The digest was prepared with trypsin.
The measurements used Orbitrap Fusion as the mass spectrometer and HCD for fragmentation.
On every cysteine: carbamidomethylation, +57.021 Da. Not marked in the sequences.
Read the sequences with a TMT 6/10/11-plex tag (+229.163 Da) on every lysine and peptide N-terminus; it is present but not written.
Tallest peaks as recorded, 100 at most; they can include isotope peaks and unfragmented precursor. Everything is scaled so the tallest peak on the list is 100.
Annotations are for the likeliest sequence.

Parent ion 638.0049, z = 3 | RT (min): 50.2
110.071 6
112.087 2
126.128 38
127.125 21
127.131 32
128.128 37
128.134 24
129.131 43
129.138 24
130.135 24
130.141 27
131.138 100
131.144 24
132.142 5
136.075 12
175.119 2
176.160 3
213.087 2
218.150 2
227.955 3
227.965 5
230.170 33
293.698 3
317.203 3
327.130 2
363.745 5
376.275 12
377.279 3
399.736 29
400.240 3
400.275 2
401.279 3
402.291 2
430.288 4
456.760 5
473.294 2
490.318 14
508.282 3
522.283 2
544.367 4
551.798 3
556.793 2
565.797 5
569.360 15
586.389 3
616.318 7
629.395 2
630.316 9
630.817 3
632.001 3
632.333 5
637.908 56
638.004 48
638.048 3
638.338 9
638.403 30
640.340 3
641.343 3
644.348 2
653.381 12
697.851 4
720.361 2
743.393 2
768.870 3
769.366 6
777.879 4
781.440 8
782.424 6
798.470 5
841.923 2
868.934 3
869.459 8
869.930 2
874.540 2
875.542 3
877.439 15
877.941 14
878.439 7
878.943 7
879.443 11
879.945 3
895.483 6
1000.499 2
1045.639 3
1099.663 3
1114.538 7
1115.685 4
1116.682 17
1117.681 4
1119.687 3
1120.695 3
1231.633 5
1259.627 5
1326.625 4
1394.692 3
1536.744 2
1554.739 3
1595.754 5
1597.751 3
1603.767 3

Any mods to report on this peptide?
No, none to report.

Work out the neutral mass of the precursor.
The neutral mass is 1910.993 Da, from (m/z − 1.00728) × 3.

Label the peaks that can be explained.
376.275 y1 +K | 490.318 y2 +N | 653.381 y3 +Y | 782.424 y4 +E | 869.459 y5 +S | 1000.499 y6 +M | 1114.538 y7 +N | 1326.625 y9 +PD | 317.203 b1 +S | 430.288 b2 +I | 586.389 b3 +R | 293.698 b3++ | 798.470 b5 +PD | 399.736 b5++ | 456.760 b6++ +N | 522.283 b7++ +M | 565.797 b8++ +S | 1259.627 b9 +E | 630.316 b9++ | 1536.744 b11 +YN | 768.870 b11++ | 473.294 y2-NH3 | 569.360 b3-NH3 | 781.440 b5-NH3 | 895.483 b6-NH3 | 556.793 b8-H2O++ | 402.291 a2 | 1231.633 a9 | 632.001 prec-H2O+++ | 632.333 prec-NH3+++ | 638.004 prec+++ | 213.087 int(PD) | 327.130 int(PDN) | 112.087 imm R-NH3 | 136.075 imm Y | 230.170 intact tag | 126.128 reporter | 127.125 reporter | 127.131 reporter | 128.128 reporter | 128.134 reporter | 129.131 reporter | 129.138 reporter | 130.135 reporter | 130.141 reporter | 131.138 reporter | 131.144 reporter | 132.142 reporter iso1 | 377.279 y1 iso1 | 400.240 b5++ iso1 | 630.817 b9++ iso1 | 638.338 prec+++ iso1

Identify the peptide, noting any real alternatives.
SIRPDNMSEYNK
Confidence: 0.99
Also possible: none close

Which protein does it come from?
Histone deacetylase HDAC1 (HDAC1, Q94517), residues 76 to 87 (not unique: other genes encoding it, 1).

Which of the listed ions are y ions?
y1, y2, y3, y4, y5, y6, y7 and y9.